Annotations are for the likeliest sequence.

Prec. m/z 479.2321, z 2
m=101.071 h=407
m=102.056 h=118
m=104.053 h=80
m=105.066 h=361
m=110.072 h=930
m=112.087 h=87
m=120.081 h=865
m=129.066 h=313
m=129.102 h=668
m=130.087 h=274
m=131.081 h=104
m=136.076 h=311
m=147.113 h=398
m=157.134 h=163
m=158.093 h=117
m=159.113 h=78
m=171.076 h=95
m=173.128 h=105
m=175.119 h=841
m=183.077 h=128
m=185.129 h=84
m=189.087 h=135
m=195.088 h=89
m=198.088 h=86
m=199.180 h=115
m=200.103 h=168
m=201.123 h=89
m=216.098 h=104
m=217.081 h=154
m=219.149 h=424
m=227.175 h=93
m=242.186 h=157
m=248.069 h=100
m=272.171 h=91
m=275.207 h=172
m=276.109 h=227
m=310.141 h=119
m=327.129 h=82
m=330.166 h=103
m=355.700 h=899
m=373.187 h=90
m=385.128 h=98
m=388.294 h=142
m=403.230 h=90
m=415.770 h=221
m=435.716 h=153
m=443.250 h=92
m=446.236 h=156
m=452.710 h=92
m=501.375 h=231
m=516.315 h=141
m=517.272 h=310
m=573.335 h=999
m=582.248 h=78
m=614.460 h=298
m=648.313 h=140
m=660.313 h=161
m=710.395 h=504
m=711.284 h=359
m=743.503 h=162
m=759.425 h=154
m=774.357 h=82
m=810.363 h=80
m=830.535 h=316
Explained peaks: 175.119 -> y1 +R, 403.230 -> y3 +LD, 516.315 -> y4 +L, 573.335 -> y5 +G, 710.395 -> y6 +H, 355.700 -> y6(2+), 435.716 -> y7(2+) +C[Carbamidomethyl], 248.069 -> b2 +SC[Carbamidomethyl], 385.128 -> b3 +H, 158.093 -> y1-NH3, 110.072 -> H immonium, 112.087 -> R-NH3 immonium
First choice: SC[Carbamidomethyl]HGLLDR
Match probability: 99%
Molecular formula: C38H64N14O13S | Error: -0.2 ppm | Share of listed intensity explained: 33% | Bond coverage: 6 of 7 | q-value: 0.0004 | Protein match: Copine-6 (CPNE6, O95741) | Location: 27-34 | Organism: Homo sapiens | Measured neutral mass: 956.450 Da | Peptide ends: one end was not made by the enzyme

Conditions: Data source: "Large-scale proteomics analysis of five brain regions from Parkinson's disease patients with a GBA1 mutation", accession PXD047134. Material from Homo sapiens was analysed. Sample details: material: brain tissue; clinical group: idiopathic Parkinson's disease. Digestion was done with trypsin. Instrument: Q Exactive HF (fragmentation by HCD).